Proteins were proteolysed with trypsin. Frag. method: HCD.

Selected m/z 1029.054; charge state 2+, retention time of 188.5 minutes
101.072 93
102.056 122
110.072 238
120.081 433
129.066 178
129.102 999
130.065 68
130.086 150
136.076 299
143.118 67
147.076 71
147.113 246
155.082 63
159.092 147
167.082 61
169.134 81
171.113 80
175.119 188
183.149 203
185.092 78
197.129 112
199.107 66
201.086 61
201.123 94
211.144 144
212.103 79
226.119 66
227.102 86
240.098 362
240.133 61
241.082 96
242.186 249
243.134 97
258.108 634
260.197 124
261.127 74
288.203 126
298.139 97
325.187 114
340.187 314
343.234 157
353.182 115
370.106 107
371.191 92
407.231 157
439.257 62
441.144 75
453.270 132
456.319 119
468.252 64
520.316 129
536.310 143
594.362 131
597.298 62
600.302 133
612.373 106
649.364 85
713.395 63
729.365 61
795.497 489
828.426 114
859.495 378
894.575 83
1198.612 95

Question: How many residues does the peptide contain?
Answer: Residue count: 17.

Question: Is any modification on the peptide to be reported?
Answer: Yes, the peptide bears oxidation on M15.

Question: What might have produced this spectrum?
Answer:
- EQIKLDEGWVPLEIM(+15.99)IK | 99%

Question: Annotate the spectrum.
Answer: 129.102 is y1-H2O | 258.108 is b2 | 795.497 is y7-CH4SO | 859.495 is y7 | 240.098 is b2-H2O | 340.187 is int(PLE) | 242.186 is y2-H2O | 147.113 is y1 | 343.234 is y3-CH4SO | 407.231 is y3 | 130.086 is y1-NH3 | 159.092 is immonium W | 600.302 is int(PLEIM(+15.99)) | 453.270 is int(PLEI) | 594.362 is b5-H2O | 520.316 is y4 | 260.197 is y2 | 102.056 is a1 | 456.319 is y4-CH4SO | 353.182 is b3-H2O | 612.373 is b5 | 241.082 is b2-NH3 | 1198.612 is b10 | 101.072 is immonium Q | 371.191 is b3 | 649.364 is y5 | 439.257 is int(VPLE)

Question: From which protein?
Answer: Lupus La protein (SSB, P05455), residues 38 to 54.

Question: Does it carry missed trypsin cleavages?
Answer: The missed-cleavage count is 1, with no cut after K4.